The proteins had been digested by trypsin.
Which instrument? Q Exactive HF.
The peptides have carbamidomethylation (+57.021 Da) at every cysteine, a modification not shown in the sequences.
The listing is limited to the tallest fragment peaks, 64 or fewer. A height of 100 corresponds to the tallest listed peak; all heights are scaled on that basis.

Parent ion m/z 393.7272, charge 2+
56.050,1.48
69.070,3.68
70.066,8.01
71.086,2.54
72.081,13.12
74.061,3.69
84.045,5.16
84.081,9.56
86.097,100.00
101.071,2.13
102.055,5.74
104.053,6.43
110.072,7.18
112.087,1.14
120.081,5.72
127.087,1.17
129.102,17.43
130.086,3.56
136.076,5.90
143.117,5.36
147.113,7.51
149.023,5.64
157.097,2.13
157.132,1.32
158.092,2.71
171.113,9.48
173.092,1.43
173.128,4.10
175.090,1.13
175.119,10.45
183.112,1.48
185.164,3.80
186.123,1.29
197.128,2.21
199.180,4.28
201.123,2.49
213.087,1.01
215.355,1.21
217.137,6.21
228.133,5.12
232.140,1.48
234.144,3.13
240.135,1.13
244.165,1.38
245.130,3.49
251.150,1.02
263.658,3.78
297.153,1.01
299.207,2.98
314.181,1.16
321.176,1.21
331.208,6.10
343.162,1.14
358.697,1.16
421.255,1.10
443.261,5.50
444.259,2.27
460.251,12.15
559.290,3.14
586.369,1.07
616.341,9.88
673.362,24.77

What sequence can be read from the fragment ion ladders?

Given a precursor m/z of 393.7272 and a charge of 2+, the neutral mass equals 785.440 Da.

In the y series, reading runs from the C-terminus and begins at water plus a proton (19.018):
y1 175.119: +156.101 = R
y2 232.140: +57.021 = G
y3 331.208: +99.068 = V
y4 460.251: +129.043 = E
y? 616.341: +156.090 = a gap consistent with R, or G + V
y? 673.362: +57.021 = G
From the last y ion up to MH+: 113.09 = L/I

b series, N-terminal end first, starting from the mass of a proton (1.007):
b2 171.113: +170.106 = a gap consistent with A + V, or G + L/I
b3 228.133: +57.020 = G

Across the two ladders, b 228.133 to the complement of y 460.251: 99.07 = V

Spectrum assigned to IGGVEVGR (calc. 785.440 Da). The steps do not tell L from I, so the letters chosen there are not shown by the ladders.

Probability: 0.99
Peak labels: 72.081 (imm(V)) | 84.045 (imm(E-H2O)) | 86.097 (imm(L/I)) | 102.055 (imm(E)) | 112.087 (imm(R-NH3)) | 129.102 (internal-GV-CO) | 143.117 (a2+) | 157.097 (internal-GV) | 158.092 (y1-NH3+) | 171.113 (b2+) | 175.119 (y1+) | 228.133 (b3+) | 232.140 (y2+) | 314.181 (y3-NH3+) | 331.208 (y3+) | 343.162 (internal-GGVE) | 460.251 (y4+) | 616.341 (y6+) | 673.362 (y7+)